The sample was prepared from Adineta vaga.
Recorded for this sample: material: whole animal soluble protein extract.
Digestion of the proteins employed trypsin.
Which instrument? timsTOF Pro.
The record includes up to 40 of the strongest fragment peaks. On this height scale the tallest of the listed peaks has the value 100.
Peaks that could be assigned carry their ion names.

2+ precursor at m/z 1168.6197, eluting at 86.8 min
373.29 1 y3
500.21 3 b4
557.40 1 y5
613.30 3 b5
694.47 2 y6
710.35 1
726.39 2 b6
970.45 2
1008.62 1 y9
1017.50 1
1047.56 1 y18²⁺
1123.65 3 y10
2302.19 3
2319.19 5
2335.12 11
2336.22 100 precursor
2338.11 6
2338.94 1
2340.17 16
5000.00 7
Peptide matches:
- NQQELLNEMIDSNIHAILIK - 0.90
Theoretical neutral mass: 2335.2206 Da
Mass error: +1.8 ppm
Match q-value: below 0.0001
Neutral mass: 2335.225 Da
Residues whose order the peaks leave open: N1-Q2, Q3-E4, N7-I10, S12-I14, A16-I17, L18-K20